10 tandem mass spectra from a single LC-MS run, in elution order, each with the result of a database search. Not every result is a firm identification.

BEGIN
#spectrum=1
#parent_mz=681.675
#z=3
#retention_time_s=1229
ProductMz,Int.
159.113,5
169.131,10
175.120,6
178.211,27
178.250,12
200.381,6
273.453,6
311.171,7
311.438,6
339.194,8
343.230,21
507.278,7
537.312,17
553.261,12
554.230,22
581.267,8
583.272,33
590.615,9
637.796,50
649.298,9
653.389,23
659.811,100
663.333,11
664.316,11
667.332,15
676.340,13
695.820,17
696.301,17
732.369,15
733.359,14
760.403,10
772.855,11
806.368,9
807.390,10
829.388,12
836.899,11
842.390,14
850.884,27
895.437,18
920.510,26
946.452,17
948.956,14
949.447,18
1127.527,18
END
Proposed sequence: not identified
Measured neutral mass: 2042.003 Da

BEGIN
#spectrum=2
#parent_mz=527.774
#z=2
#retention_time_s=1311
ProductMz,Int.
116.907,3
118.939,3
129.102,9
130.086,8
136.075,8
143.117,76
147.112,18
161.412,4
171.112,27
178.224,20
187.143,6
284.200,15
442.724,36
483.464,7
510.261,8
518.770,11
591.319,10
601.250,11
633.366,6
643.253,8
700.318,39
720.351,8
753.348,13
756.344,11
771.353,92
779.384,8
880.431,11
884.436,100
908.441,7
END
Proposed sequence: GILAVDESTK + a sodium ion in place of a proton (+21.982 Da) (site open)
Posterior probability: 90%
Measured neutral mass: 1053.533 Da
Peak annotations:
y1-H2O	129.10
y1-NH3	130.09
a2	143.12
y1	147.11
b2	171.11
b3	284.20
y8(2+)	442.72
precursor-H2O(2+)	518.77
b6	591.32
y5	601.25
y6	700.32
b7	720.35
y7-H2O	753.35
y7	771.35
y8	884.44
b9	908.44

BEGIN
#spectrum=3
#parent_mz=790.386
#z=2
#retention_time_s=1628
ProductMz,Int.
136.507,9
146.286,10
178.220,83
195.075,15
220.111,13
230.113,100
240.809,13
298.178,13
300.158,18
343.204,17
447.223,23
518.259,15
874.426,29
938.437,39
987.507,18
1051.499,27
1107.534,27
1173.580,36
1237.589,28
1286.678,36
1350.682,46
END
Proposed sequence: TQLDALSSM[+15.9949]VAEGNK
Posterior probability: 90%
Calculated mass: 1578.7559 Da
Measured neutral mass: 1578.757 Da
Peptide ends: one end was not made by the enzyme
Residues the ladder does not order: T1-Q2, D4-A5, S7-V10, E12-K15
Peak annotations:
b2	230.11
internal LDA	300.16
b3	343.20
y4	447.22
y5	518.26
y9	938.44
y10	1051.50
y12-CH4SO	1173.58
y12	1237.59
y13-CH4SO	1286.68
y13	1350.68

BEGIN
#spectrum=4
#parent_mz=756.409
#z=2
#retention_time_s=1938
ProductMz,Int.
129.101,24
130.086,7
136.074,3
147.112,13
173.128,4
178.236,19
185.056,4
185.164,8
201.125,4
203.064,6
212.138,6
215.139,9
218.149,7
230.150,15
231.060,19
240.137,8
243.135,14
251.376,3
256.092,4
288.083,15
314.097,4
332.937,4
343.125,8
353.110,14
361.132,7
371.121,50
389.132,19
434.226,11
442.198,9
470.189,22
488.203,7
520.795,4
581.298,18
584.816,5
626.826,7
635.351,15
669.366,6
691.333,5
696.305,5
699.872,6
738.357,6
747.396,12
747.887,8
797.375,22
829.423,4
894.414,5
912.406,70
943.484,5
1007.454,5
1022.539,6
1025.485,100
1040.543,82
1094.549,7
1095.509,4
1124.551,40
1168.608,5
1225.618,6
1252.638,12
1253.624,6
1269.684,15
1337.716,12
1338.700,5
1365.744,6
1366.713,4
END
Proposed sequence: LETKPNIFETGIK with a sodium ion in place of a proton (+21.982 Da); the site is not settled
Posterior probability: 90%
Measured neutral mass: 1510.803 Da
Peak annotations:
y1-H2O	129.10
y1-NH3	130.09
y1	147.11
a2	215.14
b2	243.14
y10(2+)	584.82
y11-NH3(2+)	626.83
y11(2+)	635.35
y12(2+)	699.87
precursor-H2O(2+)	747.40
precursor-NH3(2+)	747.89
y8	943.48
y9-H2O	1022.54
y9	1040.54
b9	1094.55
b11	1252.64
y11	1269.68

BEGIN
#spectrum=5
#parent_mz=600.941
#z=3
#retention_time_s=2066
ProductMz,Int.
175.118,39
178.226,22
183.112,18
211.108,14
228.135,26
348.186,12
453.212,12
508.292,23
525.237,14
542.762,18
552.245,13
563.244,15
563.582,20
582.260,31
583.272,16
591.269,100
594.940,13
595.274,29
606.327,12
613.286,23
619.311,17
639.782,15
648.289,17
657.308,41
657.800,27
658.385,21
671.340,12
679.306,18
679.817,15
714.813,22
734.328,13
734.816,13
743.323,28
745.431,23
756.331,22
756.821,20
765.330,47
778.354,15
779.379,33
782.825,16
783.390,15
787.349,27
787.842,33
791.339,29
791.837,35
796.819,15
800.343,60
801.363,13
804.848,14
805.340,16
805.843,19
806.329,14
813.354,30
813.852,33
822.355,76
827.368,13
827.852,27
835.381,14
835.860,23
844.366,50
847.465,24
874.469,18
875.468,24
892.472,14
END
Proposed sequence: none found
Measured neutral mass: 1799.801 Da

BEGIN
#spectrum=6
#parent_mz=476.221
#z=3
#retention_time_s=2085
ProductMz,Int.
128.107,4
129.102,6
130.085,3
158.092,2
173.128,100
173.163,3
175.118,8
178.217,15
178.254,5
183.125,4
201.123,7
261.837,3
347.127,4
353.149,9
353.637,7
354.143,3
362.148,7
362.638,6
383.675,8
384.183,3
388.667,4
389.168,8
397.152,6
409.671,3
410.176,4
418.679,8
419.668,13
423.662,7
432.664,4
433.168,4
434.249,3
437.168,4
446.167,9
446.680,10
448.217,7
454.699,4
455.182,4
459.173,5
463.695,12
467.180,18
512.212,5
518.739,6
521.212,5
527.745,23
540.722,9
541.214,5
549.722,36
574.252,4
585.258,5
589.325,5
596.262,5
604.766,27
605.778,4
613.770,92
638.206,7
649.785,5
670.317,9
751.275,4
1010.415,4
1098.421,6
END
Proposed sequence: unidentified
Measured neutral mass: 1425.641 Da

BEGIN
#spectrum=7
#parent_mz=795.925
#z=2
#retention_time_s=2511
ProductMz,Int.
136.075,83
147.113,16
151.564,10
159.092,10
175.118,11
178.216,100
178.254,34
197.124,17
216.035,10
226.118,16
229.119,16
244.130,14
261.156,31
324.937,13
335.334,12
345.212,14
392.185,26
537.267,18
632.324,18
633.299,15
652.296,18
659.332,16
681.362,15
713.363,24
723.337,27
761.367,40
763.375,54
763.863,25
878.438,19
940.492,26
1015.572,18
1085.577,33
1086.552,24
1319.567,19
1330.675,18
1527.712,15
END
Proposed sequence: LDYIAHVQIFENK as its M+1 isotope
Posterior probability: 99%
Calculated mass: 1588.8249 Da
Measured neutral mass: 1589.835 Da (M+1 peak)
Residues the ladder does not order: L1-D2, A5-H6, V7-Q8, F10-E11
Peak annotations:
imm Y	136.08
y1	147.11
b2	229.12
y2-NH3	244.13
y2	261.16
b3	392.19
y4	537.27
y11(2+)	681.36
b6	713.36
b8	940.49
y9	1085.58

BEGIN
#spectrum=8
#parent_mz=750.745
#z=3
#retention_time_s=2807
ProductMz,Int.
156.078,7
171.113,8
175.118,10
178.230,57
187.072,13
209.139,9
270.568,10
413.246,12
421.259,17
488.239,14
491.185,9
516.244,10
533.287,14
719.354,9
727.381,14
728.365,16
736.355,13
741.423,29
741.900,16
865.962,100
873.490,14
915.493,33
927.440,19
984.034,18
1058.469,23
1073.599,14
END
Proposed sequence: VALHVPTQQPTAEEIVIGAVR with a sodium ion in place of a proton (+21.982 Da) (unlocalised)
Posterior probability: 40%
Measured neutral mass: 2249.213 Da
Peak annotations:
b2	171.11
y1	175.12
b4	421.26
y16(2+)	865.96
y17(2+)	915.49
y18(2+)	984.03

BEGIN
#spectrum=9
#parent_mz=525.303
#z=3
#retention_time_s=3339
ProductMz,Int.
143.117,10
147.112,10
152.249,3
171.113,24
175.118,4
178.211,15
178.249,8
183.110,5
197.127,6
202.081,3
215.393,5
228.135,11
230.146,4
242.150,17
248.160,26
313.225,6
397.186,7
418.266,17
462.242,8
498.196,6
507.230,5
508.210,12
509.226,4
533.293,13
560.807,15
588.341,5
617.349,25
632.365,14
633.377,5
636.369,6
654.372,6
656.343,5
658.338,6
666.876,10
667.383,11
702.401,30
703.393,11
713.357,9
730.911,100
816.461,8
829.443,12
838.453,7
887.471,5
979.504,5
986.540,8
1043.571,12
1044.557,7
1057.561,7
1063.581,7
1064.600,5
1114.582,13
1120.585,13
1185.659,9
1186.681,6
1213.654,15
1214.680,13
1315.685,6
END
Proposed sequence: not identified
Measured neutral mass: 1572.887 Da

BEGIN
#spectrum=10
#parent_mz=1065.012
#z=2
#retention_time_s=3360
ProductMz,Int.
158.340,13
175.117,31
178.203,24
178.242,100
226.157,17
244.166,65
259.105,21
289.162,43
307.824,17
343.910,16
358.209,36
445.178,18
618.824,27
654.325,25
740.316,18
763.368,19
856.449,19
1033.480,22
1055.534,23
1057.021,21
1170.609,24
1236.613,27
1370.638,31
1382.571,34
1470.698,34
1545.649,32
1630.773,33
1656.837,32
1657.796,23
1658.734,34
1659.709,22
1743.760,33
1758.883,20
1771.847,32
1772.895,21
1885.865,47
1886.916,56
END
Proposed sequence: NSGITWGEDTLGEYLINPK with a sodium ion in place of a proton (+21.982 Da); the site is not settled
Posterior probability: 40%
Measured neutral mass: 2128.009 Da
Peak annotations:
y2-H2O	226.16
y2	244.17
b3	259.11
y3	358.21
y13	1470.70
b14	1545.65
b15	1658.73
b17	1885.87

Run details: The specimen is from Pyropia haitanensis. Sample conditions: material: thalli; treatment: desiccation to 5% relative water content. Enzyme: trypsin. Tandem mass spectra were obtained on Orbitrap Fusion Lumos by means of HCD fragmentation.